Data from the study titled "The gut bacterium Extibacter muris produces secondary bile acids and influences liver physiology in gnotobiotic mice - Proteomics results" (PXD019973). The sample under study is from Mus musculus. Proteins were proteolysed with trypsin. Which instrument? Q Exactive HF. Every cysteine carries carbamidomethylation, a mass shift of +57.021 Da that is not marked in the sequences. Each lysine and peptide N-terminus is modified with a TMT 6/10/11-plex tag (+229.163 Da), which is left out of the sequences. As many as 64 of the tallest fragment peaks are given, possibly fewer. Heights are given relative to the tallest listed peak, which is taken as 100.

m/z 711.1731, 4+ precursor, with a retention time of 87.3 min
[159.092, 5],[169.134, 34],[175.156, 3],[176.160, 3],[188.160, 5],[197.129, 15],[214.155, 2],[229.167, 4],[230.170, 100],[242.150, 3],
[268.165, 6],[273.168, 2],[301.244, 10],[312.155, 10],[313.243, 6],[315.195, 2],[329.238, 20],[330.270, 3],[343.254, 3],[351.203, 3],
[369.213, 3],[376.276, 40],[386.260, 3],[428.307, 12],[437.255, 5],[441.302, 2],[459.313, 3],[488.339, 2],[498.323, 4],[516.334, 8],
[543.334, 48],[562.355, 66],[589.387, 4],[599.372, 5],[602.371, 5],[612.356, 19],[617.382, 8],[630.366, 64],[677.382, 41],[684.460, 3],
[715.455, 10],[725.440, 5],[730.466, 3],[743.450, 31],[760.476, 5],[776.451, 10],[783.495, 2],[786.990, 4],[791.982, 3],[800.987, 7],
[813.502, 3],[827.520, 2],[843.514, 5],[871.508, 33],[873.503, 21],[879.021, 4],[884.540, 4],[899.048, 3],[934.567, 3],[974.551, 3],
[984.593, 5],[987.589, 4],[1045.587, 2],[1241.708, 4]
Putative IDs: {"VVDSLQLTGTKPVATPVDWK": "99%"}
Molecular formula: C122[13C]12H220N27[15N]3O36; Calculated monoisotopic mass: 2840.6620 Da; Mass error: +0.4 ppm; Bonds covered: 16 of 19; Species: Mus musculus; Measured neutral mass: 2840.663 Da
Explained peaks: y1 = 376.28; y2 = 562.36; y3 = 677.38; y4 = 776.45; y5 = 873.50; y5++ = 437.26; y6 = 974.55; y7 = 1045.59; y9 = 1241.71; y12++ = 879.02; b1 = 329.24; b2 = 428.31; b3 = 543.33; b4 = 630.37; b5 = 743.45; b6 = 871.51; b7 = 984.59; b11++ = 800.99; b13++ = 899.05; b14++ = 934.57; y2-NH3++ = 273.17; b4-H2O = 612.36; b5-H2O = 725.44; b11-H2O++ = 791.98; a1 = 301.24; a4 = 602.37; a5 = 715.46; a6 = 843.51; int. PV-CO = 169.13; int. PV = 197.13; int. LQ-CO = 214.16; int. LQ = 242.15; int. PVA = 268.17; int. PVD = 312.16; int. PVAT = 369.21; int. TK-H2O = 441.30; int. TK = 459.31; int. GTK-H2O = 498.32; int. GTK = 516.33; int. TGTK = 617.38; Imm-W = 159.09; intact tag = 230.17